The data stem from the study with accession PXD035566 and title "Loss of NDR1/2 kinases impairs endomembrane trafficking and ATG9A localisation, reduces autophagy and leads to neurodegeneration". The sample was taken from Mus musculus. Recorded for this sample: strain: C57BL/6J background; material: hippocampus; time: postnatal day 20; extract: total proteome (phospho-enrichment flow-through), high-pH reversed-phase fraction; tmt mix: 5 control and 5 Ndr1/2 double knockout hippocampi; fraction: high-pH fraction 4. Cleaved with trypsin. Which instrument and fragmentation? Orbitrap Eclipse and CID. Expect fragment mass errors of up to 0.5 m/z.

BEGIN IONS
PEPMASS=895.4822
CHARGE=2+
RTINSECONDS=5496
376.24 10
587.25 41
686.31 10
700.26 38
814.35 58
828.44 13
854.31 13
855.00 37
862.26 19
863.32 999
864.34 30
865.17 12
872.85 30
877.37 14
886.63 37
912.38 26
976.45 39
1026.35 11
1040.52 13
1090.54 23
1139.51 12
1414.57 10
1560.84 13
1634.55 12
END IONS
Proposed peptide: [+229.1629]-PMEINPEM[+15.9949]LNK[+229.1629] 0.90
Modifications: a TMT 6/10/11-plex tag on the N-terminus, oxidation on M8 and a TMT 6/10/11-plex tag on K11
Formula: C72[13C]8H134N16[15N]2O23S2
Share of listed intensity explained: 18%
Cleavages seen: 5 of 10
Protein match: Ubiquitin carboxyl-terminal hydrolase isozyme L1 (Uchl1, Q9R0P9)
Protein positions: 5-15
Protein's organism: Mus musculus
Ion assignments:
m/z 376.24: y1
m/z 587.25: b3
m/z 700.26: b4
m/z 814.35: b5
m/z 886.63: precursor-H2O++
m/z 976.45: y6
m/z 1040.52: b7
m/z 1090.54: y7
m/z 1414.57: b10